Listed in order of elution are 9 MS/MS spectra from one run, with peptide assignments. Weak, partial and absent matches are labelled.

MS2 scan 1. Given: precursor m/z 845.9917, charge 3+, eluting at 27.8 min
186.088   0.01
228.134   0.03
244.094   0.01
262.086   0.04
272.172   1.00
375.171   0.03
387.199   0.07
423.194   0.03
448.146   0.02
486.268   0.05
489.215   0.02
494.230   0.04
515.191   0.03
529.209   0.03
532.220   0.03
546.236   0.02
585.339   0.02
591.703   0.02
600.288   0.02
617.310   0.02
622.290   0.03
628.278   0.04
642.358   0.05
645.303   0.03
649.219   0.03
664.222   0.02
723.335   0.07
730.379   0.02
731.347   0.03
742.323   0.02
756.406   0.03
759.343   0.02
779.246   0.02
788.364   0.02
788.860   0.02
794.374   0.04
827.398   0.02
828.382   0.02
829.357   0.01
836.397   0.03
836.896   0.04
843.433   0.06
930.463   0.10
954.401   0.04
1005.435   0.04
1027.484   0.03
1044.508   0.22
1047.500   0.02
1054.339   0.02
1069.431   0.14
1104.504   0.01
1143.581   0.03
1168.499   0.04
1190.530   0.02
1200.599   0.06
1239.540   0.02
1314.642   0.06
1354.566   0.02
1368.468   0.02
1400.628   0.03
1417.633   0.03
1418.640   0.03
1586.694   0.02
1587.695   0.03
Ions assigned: y3 (423.194); y4 (494.230); y5 (622.290); y6 (723.335); y7 (794.374); y8 (954.401); y9 (1069.431); y10 (1168.499); y11 (1239.540); y12 (1354.566); b2 (186.088); b9 (1054.339); b12 (1368.468); y7-64 (730.379); y9-64 (1005.435); y10-64 (1104.504)
Best hit: NADM[+31.9898]SEDMQQDAVDC[+57.0215]ATQAM[+15.9949]EK [0.50] or NADMSEDM[+31.9898]QQDAVDC[+57.0215]ATQAM[+15.9949]EK [0.35]
Protein's organism: Homo sapiens; Neutral mass: 2534.953 Da

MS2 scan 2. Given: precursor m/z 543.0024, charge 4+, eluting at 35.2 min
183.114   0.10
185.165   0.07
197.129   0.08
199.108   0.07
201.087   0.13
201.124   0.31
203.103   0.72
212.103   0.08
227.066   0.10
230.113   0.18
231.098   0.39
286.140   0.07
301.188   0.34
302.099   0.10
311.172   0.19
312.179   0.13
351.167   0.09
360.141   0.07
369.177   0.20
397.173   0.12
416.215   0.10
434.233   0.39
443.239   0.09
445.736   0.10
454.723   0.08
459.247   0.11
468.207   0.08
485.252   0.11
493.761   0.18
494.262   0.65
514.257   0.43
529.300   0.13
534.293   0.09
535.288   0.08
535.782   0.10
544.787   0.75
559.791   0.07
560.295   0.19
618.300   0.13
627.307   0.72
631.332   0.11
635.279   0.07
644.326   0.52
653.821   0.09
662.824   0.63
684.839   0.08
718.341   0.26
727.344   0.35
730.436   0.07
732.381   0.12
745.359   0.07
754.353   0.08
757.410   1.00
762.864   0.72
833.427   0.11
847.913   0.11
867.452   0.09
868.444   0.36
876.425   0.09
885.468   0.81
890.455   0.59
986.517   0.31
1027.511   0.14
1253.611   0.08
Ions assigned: y2 (312.179); y3 (459.247); y4 (560.295); y5 (631.332); y6 (732.381); y7 (833.427); y8 (890.455); y9 (1027.511); y9(2+) (514.257); y11 (1253.611); y11(2+) (627.307); y12(2+) (662.824); y13(2+) (727.344); y14(2+) (762.864); y16(2+) (847.913); b2 (231.098); b3 (360.141); y11-18(2+) (618.300); y12-18(2+) (653.821); y13-18(2+) (718.341); y14-17(2+) (754.353); a2 (203.103); int. AE (201.087); int. DGL (286.140); int. EDG (302.099); int. AEAP (369.177)
Best hit: SE[+14.0157]EDGLAEAPEHGTTATFHR [0.85]
Mass error: +1.6 ppm; Matched intensity: 45%; Bonds covered: 15 of 19; Protein's organism: Homo sapiens; Neutral mass: 2167.980 Da

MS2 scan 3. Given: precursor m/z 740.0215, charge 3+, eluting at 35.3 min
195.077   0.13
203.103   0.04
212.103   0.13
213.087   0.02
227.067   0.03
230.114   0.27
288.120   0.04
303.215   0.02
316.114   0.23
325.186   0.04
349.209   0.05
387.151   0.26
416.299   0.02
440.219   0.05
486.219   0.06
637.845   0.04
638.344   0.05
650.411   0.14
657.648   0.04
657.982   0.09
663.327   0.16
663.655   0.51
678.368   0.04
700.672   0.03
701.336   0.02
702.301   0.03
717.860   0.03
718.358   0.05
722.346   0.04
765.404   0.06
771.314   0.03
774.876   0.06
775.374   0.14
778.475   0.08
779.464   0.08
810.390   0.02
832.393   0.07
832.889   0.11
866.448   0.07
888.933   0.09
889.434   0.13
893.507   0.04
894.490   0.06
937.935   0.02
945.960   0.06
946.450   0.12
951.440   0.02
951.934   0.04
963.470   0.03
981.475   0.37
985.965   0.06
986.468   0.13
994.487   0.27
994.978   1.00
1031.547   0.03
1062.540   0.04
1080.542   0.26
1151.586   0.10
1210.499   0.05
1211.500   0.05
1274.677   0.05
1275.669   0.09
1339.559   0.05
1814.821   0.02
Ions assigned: y2 (303.215); y3 (416.299); y5 (650.411); y6 (779.464); y7 (894.490); y8 (1031.547); y10 (1275.669); y10(2+) (638.344); y11(2+) (718.358); y12(2+) (775.374); y13(2+) (832.889); y14(2+) (889.434); y15(2+) (946.450); y16(2+) (994.978); y16(3+) (663.655); b2 (230.114); y15-17(2+) (937.935); y16-18(2+) (985.965); y16-17(2+) (986.468); b2-18 (212.103); b2-17 (213.087); int. PNL (325.186); int. PNLD (440.219)
Best hit: TQPNLDNC[+57.0215]PFHDQ[+0.9840]PHLKR [0.85] or TQPNLDN[+0.9840]C[+57.0215]PFHDQPHLKR [0.05]
Mass error: +1.9 ppm; Matched intensity: 50%; Bonds covered: 13 of 17; Protein's organism: Homo sapiens; Neutral mass: 2217.043 Da

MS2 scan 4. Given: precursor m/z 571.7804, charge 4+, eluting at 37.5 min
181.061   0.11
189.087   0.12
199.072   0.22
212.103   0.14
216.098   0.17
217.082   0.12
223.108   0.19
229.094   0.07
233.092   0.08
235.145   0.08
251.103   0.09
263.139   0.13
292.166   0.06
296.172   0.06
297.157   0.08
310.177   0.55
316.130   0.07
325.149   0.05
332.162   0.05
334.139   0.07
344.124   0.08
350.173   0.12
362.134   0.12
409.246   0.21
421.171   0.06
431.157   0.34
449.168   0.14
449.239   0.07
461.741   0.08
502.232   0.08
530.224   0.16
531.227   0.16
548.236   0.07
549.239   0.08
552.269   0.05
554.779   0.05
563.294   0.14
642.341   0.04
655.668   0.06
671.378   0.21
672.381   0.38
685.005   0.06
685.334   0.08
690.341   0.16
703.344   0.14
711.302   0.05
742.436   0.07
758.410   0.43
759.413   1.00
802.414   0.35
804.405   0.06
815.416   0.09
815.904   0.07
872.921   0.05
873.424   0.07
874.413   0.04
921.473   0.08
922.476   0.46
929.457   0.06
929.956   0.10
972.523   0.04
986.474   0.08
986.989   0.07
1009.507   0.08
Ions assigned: y6 (742.436); y10(2+) (642.341); y13(2+) (815.416); y14(2+) (872.921); y15(2+) (929.457); y16(2+) (986.474); y17(3+) (690.341); b2 (216.098); b2-17 (199.072); y14(2+)+i (873.424); y15(2+)+i (929.956)
Best hit: SQPNLDTC[+71.0371]AFHEQPELQKK [0.35]
Neutral mass: 2283.092 Da

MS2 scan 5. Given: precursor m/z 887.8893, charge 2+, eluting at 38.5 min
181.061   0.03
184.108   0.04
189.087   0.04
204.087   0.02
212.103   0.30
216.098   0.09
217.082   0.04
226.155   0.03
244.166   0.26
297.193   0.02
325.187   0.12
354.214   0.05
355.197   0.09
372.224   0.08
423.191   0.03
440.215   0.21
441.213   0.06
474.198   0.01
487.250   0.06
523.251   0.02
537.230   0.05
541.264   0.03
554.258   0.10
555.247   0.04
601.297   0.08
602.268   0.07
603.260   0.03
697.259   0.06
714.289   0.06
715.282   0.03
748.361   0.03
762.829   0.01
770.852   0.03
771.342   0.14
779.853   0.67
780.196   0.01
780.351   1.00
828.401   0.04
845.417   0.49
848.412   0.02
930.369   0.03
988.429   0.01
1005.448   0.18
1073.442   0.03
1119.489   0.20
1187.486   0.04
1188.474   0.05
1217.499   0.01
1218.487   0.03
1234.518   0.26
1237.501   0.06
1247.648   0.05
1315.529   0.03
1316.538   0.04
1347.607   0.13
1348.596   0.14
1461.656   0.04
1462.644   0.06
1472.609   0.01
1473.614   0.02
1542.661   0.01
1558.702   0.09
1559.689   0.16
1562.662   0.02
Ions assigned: y2 (244.166); y3 (372.224); y4 (487.250); y5 (601.297); y6 (748.361); y7 (845.417); y8 (1005.448); y9 (1119.489); y10 (1234.518); y11 (1347.607); y12 (1462.644); y13 (1559.689); y13(2+) (780.351); b2 (216.098); b5 (541.264); b8 (930.369); y2-18 (226.155); y3-18 (354.214); y3-17 (355.197); y7-17 (828.401); y8-17 (988.429); y10-17 (1217.499); y13-17 (1542.661); y13-18(2+) (771.342); b5-18 (523.251); int. PFND (474.198)
Best hit: SQPN[+0.9840]LDNC[+57.0215]PFNDQPK [0.50] or SQ[+0.9840]PNLDNC[+57.0215]PFNDQPK [0.45]
Protein's organism: Homo sapiens; Neutral mass: 1773.764 Da

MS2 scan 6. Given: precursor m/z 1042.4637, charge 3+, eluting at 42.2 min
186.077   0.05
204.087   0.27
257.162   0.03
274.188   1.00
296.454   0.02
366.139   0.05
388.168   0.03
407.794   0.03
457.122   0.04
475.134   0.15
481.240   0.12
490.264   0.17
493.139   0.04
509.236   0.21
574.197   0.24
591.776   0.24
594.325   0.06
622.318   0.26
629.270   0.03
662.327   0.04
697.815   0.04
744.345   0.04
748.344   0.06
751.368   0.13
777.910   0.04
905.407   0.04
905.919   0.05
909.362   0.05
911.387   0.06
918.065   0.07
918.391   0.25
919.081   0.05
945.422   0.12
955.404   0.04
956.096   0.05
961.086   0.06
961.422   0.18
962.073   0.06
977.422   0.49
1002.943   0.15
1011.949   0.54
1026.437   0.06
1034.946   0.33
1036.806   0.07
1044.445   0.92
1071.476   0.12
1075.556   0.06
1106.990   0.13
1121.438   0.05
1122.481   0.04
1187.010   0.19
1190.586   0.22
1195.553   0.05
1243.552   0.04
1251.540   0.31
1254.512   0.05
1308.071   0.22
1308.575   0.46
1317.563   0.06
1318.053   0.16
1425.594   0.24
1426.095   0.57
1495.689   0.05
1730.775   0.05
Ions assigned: y2 (274.188); y4 (490.264); y9(2+) (591.776); y11(2+) (697.815); y15(2+) (905.407); y18(2+) (1071.476); y19(2+) (1106.990); y20(2+) (1187.010); y21(2+) (1251.540); y22(2+) (1308.071); y23(3+) (918.065); y24(3+) (961.086); b4 (509.236); b5 (622.318); b6 (751.368); b7 (911.387); b22(2+) (1317.563); b24(2+) (1425.594); y2-17 (257.162); b18-17(2+) (1044.445); b19-17(2+) (1122.481); a4 (481.240); a5 (594.325); y24(3+)+i (961.422); y22(2+)+i (1308.575); b22(2+)+i (1318.053); b24(2+)+i (1426.095)
Best hit: LEEHLEC[+57.0215]AC[+57.0215]ATTSLNPDYREEDTDVR selected as M+2 [0.90]
Matched intensity: 60%; Bonds covered: 12 of 25; Protein's organism: Homo sapiens; Neutral mass: 3124.369 Da (M+2 peak)

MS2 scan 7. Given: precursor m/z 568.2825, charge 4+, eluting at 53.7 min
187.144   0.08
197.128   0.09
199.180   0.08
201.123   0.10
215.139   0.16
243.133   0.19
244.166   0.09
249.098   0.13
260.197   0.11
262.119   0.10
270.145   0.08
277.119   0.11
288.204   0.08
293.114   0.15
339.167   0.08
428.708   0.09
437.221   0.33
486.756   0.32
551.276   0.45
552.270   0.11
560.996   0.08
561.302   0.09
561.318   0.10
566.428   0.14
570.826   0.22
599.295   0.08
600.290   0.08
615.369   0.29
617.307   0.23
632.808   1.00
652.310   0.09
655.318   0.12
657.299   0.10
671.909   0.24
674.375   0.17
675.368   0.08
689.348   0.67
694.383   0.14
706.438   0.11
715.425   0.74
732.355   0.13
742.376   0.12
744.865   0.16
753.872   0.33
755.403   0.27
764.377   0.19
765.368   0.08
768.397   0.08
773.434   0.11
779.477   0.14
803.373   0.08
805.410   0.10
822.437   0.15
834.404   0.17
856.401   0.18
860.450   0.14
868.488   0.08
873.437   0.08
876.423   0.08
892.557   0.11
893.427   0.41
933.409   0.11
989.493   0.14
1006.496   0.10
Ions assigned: y6 (873.437); y6(2+) (437.221); y7(2+) (486.756); y8(2+) (551.276); y9(2+) (632.808); y10(2+) (689.348); y11(2+) (753.872); b5 (617.307); b6 (764.377); b7 (893.427); b8 (1006.496); y6-17 (856.401); y6-17(2+) (428.708); y11-18(2+) (744.865); b5-18 (599.295); b5-17 (600.290); b8-17 (989.493); int. VP (197.128); int. EI-28 (215.139); int. EI (243.133); int. FE (277.119); int. YE (293.114)
Best hit: KQLC[+57.0215]SFEIYEVPW[+15.9949]ENRR [0.35]
Neutral mass: 2269.101 Da

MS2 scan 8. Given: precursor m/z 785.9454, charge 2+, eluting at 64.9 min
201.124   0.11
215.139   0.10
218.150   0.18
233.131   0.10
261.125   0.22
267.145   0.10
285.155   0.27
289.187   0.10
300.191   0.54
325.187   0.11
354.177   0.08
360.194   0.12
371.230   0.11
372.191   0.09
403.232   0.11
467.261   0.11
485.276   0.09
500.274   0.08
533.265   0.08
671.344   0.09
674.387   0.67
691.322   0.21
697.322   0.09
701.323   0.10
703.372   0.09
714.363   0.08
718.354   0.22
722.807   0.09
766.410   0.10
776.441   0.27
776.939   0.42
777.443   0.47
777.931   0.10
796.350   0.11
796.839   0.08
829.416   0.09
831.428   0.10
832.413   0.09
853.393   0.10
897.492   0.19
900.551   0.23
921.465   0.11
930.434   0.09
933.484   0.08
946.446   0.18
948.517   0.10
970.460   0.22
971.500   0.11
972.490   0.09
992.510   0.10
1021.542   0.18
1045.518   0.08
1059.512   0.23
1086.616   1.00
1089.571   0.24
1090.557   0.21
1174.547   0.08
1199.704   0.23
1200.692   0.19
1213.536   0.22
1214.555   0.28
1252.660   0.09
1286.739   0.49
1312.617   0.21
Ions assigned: y2 (218.150); y3 (289.187); y4 (403.232); y7 (674.387); y9 (900.551); y11 (1086.616); y12 (1199.704); y13 (1286.739); b2 (285.155); b3 (372.191); b4 (485.276); b6 (671.344); b8 (897.492); y2-17 (201.124); b2-18 (267.145); b3-18 (354.177); b4-18 (467.261); b7-18 (766.410); precursor-18(2+) (776.939); precursor-17(2+) (777.443); int. TL (215.139)
Best hit: [+27.9949]-KQSLGELIGTLNAAK [0.70] or K[+27.9949]QSLGELIGTLNAAK [0.15]
Protein's organism: Homo sapiens; Neutral mass: 1569.876 Da

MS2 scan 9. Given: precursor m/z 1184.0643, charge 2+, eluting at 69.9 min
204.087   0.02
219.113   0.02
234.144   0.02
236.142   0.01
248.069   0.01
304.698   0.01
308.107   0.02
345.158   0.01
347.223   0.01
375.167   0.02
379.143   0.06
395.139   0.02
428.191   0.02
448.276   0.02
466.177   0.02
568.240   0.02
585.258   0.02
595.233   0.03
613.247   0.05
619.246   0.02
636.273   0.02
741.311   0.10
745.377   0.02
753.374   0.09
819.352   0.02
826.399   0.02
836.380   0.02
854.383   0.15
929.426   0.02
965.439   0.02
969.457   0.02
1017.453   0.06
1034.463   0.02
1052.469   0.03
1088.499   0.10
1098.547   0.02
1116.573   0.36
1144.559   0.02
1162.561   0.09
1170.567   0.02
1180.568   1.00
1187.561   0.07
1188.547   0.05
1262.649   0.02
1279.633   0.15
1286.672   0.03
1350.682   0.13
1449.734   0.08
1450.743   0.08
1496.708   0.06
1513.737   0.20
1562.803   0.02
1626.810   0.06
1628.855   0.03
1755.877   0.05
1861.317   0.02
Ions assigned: y2 (234.144); y3 (347.223); y4 (448.276); y7 (753.374); y10 (1180.568); y11 (1279.633); y12 (1350.682); y13 (1513.737); y14 (1626.810); b2 (219.113); b3 (379.143); b4 (466.177); b5 (613.247); b6 (741.311); b7 (854.383); b8 (1017.453); b9 (1088.499); b10 (1187.561); y10-64 (1116.573); y10-18 (1162.561); y12-64 (1286.672); y13-64 (1449.734); y13-17 (1496.708); b5-18 (595.233); b7-18 (836.380); int. C[+57.0215]S (248.069); int. FC[+57.0215] (308.107); int. FC[+57.0215]S (395.139); int. PW[+15.9949]Q (428.191); y13-64+i (1450.743)
Best hit: AFC[+57.0215]SFQIYAVPW[+15.9949]QGTM[+15.9949]TLSK [0.70] or AFC[+57.0215]SFQIYAVP[+15.9949]WQGTM[+15.9949]TLSK [0.05]
Neutral mass: 2366.114 Da

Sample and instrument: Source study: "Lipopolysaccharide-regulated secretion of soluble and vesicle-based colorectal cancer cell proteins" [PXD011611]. Sample origin: Homo sapiens. Conditioned medium collected after 18 h ± LPS, concentrated, ultracentrifuged into EV pellet and soluble fraction; SDS-PAGE, lanes cut in 3 slices, in-gel trypsin digestion; nanoLC C18 60 min gradient, Q Exactive top-10 HCD DDA. Sample details: health: colorectal cancer. The digest was prepared with trypsin. These are HCD spectra acquired on Q Exactive.